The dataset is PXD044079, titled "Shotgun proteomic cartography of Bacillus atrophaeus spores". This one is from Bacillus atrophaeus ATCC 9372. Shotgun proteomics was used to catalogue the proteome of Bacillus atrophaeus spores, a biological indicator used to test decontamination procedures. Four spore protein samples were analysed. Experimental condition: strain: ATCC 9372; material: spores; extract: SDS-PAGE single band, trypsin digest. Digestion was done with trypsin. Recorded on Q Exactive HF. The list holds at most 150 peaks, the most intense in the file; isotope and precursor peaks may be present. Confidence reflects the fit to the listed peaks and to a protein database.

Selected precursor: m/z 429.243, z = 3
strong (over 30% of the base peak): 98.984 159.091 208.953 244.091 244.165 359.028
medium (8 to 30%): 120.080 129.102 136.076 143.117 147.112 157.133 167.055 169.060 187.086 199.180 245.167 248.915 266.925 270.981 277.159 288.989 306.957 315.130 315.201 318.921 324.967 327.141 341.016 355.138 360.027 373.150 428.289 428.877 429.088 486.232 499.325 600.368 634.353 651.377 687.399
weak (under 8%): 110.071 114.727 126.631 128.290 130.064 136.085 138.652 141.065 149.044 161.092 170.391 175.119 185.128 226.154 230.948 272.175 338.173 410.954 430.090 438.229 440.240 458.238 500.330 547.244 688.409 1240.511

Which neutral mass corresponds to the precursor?
A neutral mass of 1284.707 Da follows from (m/z − 1.00728) × 3.

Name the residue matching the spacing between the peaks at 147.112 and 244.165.
The observed gap, 97.053, agrees with the residue mass of proline (P), 97.053.

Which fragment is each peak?
y1 +K: 147.112
y2 +P: 244.165
y3 +A: 315.201
y5 +AL: 499.325
y6 +T: 600.368
y7 +S: 687.399
b3 +EGW: 373.150
b4 +L: 486.232
y1-H2O: 129.102
y2-H2O: 226.154
b2-H2O: 169.060
b3-H2O: 355.138
a4: 458.238
immonium W: 159.091
y2 iso1: 245.167
y5 iso1: 500.330

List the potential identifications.
EGWLISTALAPK (firm, 99%)

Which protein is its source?
Spore peptidoglycan hydrolase (BATR1942_18690, A0ABN3ZFU9), residues 236 to 247.